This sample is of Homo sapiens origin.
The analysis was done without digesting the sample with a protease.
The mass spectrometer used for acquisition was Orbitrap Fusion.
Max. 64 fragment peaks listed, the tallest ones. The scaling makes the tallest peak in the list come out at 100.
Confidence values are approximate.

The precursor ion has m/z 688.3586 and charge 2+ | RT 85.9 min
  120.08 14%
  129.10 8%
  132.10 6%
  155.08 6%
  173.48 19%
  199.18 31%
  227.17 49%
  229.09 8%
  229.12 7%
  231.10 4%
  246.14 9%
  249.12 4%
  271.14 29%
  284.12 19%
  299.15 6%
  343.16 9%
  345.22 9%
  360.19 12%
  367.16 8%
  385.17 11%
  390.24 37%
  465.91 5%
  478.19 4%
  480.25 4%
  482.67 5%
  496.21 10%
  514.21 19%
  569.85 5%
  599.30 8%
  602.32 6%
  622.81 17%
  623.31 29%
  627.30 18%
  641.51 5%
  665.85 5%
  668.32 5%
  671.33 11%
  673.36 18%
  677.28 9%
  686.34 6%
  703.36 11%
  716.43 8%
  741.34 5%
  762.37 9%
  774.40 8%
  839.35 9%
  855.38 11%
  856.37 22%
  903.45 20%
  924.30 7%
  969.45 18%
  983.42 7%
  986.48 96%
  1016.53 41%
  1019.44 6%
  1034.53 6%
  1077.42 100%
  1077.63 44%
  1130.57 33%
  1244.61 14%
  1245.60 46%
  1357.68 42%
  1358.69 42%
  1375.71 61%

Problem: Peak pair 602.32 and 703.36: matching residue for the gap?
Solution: A difference of 101.04 is observed; it matches threonine (T), residue mass 101.05.

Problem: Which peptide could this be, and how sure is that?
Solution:
1) ILYPGETEINNL (99%)

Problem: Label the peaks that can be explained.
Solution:
* 132.10 = y1
* 155.08 = internal PG
* 199.18 = a2
* 227.17 = b2
* 229.09 = internal NN
* 229.12 = y2-NH3
* 231.10 = internal ET
* 246.14 = y2
* 284.12 = internal PGE
* 343.16 = y3-NH3
* 360.19 = y3
* 385.17 = internal PGET
* 390.24 = b3
* 514.21 = internal PGETE
* 602.32 = y5
* 627.30 = internal PGETEI
* 673.36 = b6
* 686.34 = y6-NH3
* 703.36 = y6
* 774.40 = b7
* 903.45 = b8
* 969.45 = y9-NH3
* 986.48 = y9
* 1016.53 = b9
* 1130.57 = b10
* 1244.61 = b11
* 1245.60 = y11-NH3
* 1375.71 = precursor

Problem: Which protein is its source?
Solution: Probable E3 ubiquitin-protein ligase HECTD4 (HECTD4, Q9Y4D8), residues 347 to 358.